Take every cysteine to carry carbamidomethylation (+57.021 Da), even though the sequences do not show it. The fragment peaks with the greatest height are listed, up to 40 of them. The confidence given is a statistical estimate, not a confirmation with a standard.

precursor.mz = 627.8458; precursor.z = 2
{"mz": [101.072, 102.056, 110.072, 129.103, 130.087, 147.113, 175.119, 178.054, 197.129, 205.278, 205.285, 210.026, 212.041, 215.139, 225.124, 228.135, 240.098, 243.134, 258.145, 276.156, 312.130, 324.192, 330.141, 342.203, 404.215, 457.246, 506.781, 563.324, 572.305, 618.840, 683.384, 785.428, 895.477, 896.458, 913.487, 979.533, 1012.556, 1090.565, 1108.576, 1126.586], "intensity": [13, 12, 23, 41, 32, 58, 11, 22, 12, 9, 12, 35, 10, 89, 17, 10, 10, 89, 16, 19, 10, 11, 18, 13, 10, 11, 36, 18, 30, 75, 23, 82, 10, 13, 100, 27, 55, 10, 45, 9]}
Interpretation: ELVQGRPAGAEK
Estimated confidence: almost certain
Precursor mass error: +3.4 ppm
Intensity explained: 84%
Source protein: Zinc finger protein 629 (ZNF629, Q9UEG4)
Taxon: Homo sapiens
Observed mass: 1253.677 Da
Residues the ladder does not order: G5-R6, P7-A8, G9-A10
Annotated peaks: y9+ 913.487, b2+ 243.134, a2+ 215.139, y8+ 785.428, precursor-H2O++ 618.840, y1+ 147.113, y10+ 1012.556, b11+ 1108.576, y1-H2O+ 129.103, y10++ 506.781, y1-NH3+ 130.087, y6+ 572.305, b10+ 979.533, b6+ 683.384, y2+ 276.156, y11++ 563.324, b2-H2O+ 225.124, y2-H2O+ 258.145, y9-NH3+ 896.458, immonium Q 101.072, b3+ 342.203, a1+ 102.056, b3-H2O+ 324.192, y9++ 457.246, y4+ 404.215, b11-H2O+ 1090.565, int(VQ) 228.135, y9-H2O+ 895.477

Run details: Organism: Homo sapiens. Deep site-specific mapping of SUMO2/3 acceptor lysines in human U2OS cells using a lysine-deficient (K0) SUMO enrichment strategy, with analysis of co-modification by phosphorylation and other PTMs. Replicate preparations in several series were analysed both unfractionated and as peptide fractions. Cleaved with trypsin. Spectra were acquired by HCD fragmentation.